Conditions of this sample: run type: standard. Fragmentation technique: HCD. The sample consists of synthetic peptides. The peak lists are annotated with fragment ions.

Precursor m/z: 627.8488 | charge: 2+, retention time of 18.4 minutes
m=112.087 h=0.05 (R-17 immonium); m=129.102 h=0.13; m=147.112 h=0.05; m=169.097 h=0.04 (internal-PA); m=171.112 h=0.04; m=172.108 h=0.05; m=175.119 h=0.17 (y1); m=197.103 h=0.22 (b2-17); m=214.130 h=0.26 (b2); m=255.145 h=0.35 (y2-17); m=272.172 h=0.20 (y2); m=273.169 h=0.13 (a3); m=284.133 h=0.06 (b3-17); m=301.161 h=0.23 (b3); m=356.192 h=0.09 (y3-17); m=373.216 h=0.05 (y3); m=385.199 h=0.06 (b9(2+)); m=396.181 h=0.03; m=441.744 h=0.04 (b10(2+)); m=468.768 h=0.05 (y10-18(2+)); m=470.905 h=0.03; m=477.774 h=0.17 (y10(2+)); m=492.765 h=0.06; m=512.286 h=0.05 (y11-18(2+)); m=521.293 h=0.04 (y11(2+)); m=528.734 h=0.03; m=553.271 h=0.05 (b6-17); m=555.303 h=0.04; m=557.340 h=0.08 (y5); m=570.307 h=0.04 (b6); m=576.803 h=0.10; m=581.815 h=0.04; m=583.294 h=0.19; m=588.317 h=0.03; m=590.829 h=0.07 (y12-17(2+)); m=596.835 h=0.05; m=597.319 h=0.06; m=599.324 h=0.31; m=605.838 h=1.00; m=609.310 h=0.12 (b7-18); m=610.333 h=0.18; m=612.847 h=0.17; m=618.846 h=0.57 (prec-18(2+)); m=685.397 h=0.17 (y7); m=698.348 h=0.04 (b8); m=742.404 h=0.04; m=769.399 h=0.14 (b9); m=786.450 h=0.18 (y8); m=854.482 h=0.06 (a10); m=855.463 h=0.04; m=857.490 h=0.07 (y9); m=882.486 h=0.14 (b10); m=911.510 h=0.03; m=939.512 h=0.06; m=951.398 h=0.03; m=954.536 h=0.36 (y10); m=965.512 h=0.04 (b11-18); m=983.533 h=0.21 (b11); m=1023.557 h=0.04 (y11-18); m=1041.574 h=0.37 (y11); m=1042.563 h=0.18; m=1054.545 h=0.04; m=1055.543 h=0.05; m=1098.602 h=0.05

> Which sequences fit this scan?
1. GRSPATGAALTPR (prob. 99%)